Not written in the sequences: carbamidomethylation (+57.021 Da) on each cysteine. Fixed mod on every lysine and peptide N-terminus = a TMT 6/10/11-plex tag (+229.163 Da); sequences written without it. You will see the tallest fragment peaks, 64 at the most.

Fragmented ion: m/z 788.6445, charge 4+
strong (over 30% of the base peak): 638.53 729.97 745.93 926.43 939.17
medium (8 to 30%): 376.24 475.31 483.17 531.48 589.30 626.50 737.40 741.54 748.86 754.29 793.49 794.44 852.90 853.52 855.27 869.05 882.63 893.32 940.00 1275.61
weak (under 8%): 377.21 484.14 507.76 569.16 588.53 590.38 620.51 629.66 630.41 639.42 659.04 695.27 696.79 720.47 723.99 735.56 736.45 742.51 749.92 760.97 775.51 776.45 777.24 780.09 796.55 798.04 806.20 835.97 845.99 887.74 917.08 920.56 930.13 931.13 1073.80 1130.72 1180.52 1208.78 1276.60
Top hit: LMYEHNLQRTACNM[+15.9949]TYGSFGGVK
Posterior probability: 0.85
Could also be: LM[+15.9949]YEHNLQRTACNMTYGSFGGVK [0.10]
Positional isomers that this scan does not fully resolve.
Mods: oxidation on M14 | Formula: C131[13C]8H217N35[15N]2O40S3 | Explained intensity: 21% | Bond coverage: 5 of 22 | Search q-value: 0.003 | Protein match: Protein PTHB1 (BBS9, Q3SYG4) | Protein's organism: Homo sapiens
Marked peaks (best match): 376.24 y1; 377.21 y1 isotope; 475.31 y2; 589.30 y4; 590.38 y4 isotope; 736.45 y5; 855.27 b19^3; 926.43 b22^3; 1130.72 b7; 1208.78 b18^2

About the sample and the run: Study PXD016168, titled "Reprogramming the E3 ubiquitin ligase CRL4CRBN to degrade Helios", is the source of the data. The sample was obtained from Homo sapiens. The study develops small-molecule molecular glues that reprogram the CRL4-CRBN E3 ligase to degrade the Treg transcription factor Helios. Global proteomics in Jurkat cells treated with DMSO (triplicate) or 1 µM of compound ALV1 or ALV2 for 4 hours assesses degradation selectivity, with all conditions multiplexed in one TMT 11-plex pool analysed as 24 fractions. The sample: run type: fraction series; strain: Jurkat; material: cells; health: T-cell acute lymphoblastic leukemia cell line; time: 4 hours; tmt channels: vehicle (DMSO) x3, ALV1 1 µM, ALV2 1 µM; fraction: 6. Digestion of the proteins employed trypsin. Instrument: Orbitrap Fusion Lumos, CID. Low-resolution MS/MS; allow 0.5 m/z on fragment masses.